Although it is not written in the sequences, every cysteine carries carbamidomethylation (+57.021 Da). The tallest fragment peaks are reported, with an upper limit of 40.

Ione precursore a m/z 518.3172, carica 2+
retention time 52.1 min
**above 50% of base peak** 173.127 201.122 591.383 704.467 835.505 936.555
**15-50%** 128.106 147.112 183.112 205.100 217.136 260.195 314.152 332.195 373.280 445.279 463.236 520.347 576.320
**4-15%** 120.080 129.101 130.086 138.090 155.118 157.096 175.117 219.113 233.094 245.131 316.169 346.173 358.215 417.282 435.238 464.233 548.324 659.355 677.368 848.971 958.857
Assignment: VTMLAFLIK (very strong)
PTMs: none
Molecular formula: C50H86N10O11S
Monoisotopic mass: 1034.6198 Da
Intensity explained: 82%
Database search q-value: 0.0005
Residues the ladder does not order: none
Matched peaks: 173.127 (a2), 835.505 (y7), 704.467 (y6), 201.122 (b2), 591.383 (y5), 936.555 (y8), 332.195 (internal LAF), 147.112 (y1), 205.100 (internal TM-CO), 260.195 (y2), 520.347 (y4), 445.279 (internal LAFL), 373.280 (y3), 183.112 (b2-H2O), 217.136 (internal ML-CO), 314.152 (b3-H2O), 463.236 (internal MLAF), 233.094 (internal TM), 316.169 (internal MLA), 130.086 (y1-NH3), 129.101 (y1-H2O), 219.113 (internal AF), 245.131 (internal ML), 120.080 (Imm-F)

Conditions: The digest was prepared with trypsin. MS/MS on Orbitrap Exploris 480, fragmentation by HCD.